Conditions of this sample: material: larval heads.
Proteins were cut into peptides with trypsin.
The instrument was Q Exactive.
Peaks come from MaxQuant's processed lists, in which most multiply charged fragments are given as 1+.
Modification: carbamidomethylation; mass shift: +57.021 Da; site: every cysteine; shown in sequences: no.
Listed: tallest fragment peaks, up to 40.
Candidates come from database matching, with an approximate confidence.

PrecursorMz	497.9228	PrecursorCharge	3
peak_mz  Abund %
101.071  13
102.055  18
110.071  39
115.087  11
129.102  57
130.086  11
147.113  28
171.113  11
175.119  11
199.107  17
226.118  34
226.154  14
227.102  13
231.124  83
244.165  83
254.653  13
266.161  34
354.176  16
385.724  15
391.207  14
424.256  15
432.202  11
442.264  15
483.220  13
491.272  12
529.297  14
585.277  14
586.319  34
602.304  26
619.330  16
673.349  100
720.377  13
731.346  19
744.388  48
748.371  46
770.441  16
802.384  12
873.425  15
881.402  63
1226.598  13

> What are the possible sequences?
1) KHPQQEASGSPTPK (prob. 99%)

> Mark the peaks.
101.071 [imm Q], 102.055 [imm E], 110.071 [imm H], 129.102 [y1-H2O], 130.086 [y1-NH3], 147.113 [y1], 171.113 [int(PT-CO)], 199.107 [int(PT)], 226.118 [int(PQ)], 226.154 [y2-H2O], 244.165 [y2], 266.161 [b2], 354.176 [int(PQQ)], 424.256 [y4-H2O], 442.264 [y4], 483.220 [int(PQQE)], 491.272 [b4], 529.297 [y5], 586.319 [y6], 602.304 [b5-NH3], 619.330 [b5], 673.349 [y7], 720.377 [a6], 731.346 [b6-NH3], 744.388 [y8], 748.371 [b6], 802.384 [b7-NH3], 873.425 [y9], 1226.598 [y12]

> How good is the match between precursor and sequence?
Theory gives m/z 497.9232; the error is then -0.8 ppm.

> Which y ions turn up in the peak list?
y1, y2, y4, y5, y6, y7, y8, y9 and y12.